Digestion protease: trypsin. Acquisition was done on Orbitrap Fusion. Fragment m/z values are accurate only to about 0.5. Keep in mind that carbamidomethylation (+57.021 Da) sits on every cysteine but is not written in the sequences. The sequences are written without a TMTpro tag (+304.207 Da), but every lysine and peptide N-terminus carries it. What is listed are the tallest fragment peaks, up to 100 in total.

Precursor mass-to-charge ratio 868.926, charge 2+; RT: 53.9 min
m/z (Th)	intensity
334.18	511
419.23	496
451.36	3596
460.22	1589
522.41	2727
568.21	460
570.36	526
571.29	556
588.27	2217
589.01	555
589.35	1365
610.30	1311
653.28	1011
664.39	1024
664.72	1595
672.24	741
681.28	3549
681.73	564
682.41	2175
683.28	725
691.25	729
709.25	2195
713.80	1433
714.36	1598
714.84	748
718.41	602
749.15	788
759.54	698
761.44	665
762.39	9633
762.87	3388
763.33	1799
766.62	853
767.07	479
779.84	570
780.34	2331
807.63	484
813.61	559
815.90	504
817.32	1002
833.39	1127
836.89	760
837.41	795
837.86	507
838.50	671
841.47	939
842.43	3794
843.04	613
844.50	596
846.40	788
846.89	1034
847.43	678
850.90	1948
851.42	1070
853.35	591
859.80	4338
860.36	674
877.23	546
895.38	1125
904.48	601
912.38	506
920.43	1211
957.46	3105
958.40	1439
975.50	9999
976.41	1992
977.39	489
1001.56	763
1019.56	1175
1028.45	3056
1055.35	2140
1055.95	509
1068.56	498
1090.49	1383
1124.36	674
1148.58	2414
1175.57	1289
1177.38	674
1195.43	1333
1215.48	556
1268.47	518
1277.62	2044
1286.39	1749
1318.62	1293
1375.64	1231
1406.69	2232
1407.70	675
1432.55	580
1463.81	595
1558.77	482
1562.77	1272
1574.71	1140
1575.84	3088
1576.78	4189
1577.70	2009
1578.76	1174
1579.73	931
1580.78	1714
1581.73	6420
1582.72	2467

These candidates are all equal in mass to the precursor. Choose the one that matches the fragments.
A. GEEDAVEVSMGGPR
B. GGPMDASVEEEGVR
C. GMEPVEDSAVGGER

It is B, GGPMDASVEEEGVR.

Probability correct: 99%
Marked peaks: 334.18 -> a1, 419.23 -> b2, 460.22 -> y4, 571.29 -> y5-18, 589.35 -> y5, 718.41 -> y6, 762.39 -> b5, 817.32 -> y7, 833.39 -> b6, 859.80 -> prec-18^2+, 904.48 -> y8, 920.43 -> b7, 975.50 -> y9, 976.41 -> y9 iso1, 1001.56 -> b8-18, 1019.56 -> b8, 1090.49 -> y10, 1148.58 -> b9, 1277.62 -> b10, 1318.62 -> y12, 1375.64 -> y13, 1406.69 -> b11, 1407.70 -> b11 iso1, 1463.81 -> b12, 1562.77 -> b13